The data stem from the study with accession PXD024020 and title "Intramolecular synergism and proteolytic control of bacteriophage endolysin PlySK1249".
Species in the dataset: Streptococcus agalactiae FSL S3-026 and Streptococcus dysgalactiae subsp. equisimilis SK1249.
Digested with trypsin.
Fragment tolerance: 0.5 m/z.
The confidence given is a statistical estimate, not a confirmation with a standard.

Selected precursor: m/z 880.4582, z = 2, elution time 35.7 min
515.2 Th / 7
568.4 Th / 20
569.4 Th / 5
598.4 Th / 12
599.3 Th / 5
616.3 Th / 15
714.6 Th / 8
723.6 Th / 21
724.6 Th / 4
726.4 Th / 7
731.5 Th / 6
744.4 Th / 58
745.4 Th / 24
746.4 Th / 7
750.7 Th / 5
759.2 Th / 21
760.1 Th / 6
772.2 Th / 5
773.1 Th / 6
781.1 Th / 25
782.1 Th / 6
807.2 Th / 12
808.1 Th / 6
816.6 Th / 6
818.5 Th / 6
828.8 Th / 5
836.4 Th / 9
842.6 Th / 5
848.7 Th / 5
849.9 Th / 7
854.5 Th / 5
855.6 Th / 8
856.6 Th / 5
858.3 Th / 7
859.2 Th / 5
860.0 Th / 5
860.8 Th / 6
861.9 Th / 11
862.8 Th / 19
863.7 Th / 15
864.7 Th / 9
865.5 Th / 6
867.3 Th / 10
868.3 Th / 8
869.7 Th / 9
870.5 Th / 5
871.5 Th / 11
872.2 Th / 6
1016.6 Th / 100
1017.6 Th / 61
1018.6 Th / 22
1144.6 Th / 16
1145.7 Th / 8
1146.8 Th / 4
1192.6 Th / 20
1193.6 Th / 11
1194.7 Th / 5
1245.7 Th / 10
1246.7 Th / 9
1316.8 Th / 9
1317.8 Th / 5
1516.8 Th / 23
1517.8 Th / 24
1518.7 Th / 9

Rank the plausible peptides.
AKDEATKPTSYPNLPK
Probability: 90%

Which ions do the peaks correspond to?
* 1016.6 = y9
* 1017.6 = y9 13C
* 744.4 = b7
* 781.1 = y14(2+)
* 745.4 = b7 13C
* 1517.8 = b14 13C
* 1516.8 = b14
* 723.6 = y13(2+)
* 759.2 = b14(2+)
* 568.4 = y5
* 1192.6 = b11
* 1144.6 = y10
* 616.3 = b6
* 598.4 = b6-H2O
* 871.5 = p-H2O(2+)
* 1193.6 = b11 13C
* 1245.7 = y11
* 1316.8 = y12
* 1246.7 = y11 13C
* 1145.7 = y10 13C
* 515.2 = b5
* 726.4 = b7-H2O
* 818.5 = y7
* 731.5 = y6
* 569.4 = y5 13C
* 1317.8 = y12 13C